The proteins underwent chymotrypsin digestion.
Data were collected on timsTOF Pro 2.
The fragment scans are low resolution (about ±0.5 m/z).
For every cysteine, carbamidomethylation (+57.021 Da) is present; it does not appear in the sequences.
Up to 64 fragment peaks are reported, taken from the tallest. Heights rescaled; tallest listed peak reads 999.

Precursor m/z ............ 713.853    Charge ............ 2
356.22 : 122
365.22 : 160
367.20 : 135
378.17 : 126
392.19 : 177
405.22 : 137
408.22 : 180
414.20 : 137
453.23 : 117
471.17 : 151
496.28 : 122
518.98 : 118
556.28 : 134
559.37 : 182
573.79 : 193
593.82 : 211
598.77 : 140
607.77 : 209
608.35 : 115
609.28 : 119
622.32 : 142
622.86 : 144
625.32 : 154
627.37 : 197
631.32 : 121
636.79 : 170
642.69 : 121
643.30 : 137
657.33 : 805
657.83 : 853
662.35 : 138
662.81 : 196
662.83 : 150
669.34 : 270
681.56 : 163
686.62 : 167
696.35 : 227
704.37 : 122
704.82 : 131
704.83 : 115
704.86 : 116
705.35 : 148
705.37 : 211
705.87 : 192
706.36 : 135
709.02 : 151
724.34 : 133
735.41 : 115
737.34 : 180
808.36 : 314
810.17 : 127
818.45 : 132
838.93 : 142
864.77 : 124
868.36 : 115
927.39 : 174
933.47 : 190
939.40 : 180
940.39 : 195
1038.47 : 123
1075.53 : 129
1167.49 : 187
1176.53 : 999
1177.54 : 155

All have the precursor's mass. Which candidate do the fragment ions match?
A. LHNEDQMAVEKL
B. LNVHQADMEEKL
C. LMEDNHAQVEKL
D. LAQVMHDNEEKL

The answer is A. Match counts for b and y ions: 12 for A, 3 for B, 4 for C and 3 for D.

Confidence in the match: very strong, 99%
Peaks accounted for: y5 559.37; y7 818.45; y8 933.47; y10 1176.53; y11++ 657.33; b3 365.22; b5 609.28; b6 737.34; b7 868.36; b8 939.40; b9 1038.47; b10 1167.49; precursor-H2O++ 704.82; y10 iso1 1177.54